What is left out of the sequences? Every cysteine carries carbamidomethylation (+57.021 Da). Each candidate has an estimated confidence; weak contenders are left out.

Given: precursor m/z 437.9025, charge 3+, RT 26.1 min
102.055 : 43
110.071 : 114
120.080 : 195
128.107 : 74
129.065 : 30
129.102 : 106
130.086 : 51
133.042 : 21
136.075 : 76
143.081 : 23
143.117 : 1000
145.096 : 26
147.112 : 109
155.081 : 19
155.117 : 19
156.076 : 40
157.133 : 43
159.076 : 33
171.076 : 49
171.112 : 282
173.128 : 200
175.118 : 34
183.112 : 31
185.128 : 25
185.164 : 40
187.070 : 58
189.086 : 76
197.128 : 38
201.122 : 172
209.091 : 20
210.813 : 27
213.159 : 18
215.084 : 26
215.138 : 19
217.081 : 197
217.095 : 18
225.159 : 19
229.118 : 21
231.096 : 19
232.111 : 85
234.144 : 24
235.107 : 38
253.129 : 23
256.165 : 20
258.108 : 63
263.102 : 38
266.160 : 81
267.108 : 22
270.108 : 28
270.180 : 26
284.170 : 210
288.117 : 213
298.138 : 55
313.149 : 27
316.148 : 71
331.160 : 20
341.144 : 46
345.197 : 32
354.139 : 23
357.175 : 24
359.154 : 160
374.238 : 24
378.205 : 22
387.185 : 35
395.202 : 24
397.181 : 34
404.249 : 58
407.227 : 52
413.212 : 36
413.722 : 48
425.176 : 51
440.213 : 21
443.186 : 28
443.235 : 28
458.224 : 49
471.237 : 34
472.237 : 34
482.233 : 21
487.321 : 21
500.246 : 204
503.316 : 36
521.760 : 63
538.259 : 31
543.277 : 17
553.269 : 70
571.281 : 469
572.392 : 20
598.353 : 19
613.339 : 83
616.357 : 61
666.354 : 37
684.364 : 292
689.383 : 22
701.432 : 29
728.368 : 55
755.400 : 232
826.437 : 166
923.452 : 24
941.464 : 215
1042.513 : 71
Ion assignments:
ion	m/z
y1+	147.112
y2+	284.170
y3+	413.212
y4+	500.246
y5+	571.281
y6+	684.364
y7+	755.400
y7++	378.205
y8+	826.437
y8++	413.722
y9+	941.464
y9++	471.237
y10+	1042.513
y10++	521.760
b2+	171.112
b3+	270.180
y1-H2O+	129.102
y1-NH3+	130.086
y2-H2O+	266.160
y3-H2O+	395.202
y4-H2O+	482.233
y5-H2O+	553.269
y6-H2O+	666.354
y9-H2O+	923.452
a2+	143.117
internal AA	143.081
internal AI-CO	157.133
internal AS	159.076
internal VT-CO	173.128
internal VT-H2O	183.112
internal AI	185.128
internal LV-CO	185.164
internal DA	187.070
internal TD-CO	189.086
internal VT	201.122
internal LV	213.159
internal TD	217.081
internal AAI	256.165
internal DAA	258.108
internal EH	267.108
internal TDA-H2O	270.108
internal TDA	288.117
internal VTD-H2O	298.138
internal VTD	316.148
internal SEH	354.139
internal TDAA	359.154
internal VTDA	387.185
internal ASEH	425.176
imm(E)	102.055
imm(H)	110.071
Candidate: GLVTDAAIASEHK
ID confidence: secure, 99%
Calculated mass: 1310.6830 Da
Precursor error: +2.0 ppm
Intensity explained: 75%
Protein match: Protein disulfide-isomerase (LOC116295368, A0A6P8I2E5)
Precursor neutral mass: 1310.686 Da
Peptide ends: one end was not made by the enzyme

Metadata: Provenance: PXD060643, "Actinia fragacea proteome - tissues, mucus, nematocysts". Organism(s): Actinia fragacea. Sample details: extract: SDT buffer protein extract, trypsin digest. enzyme=trypsin. Mass spectrometer: Q Exactive HF.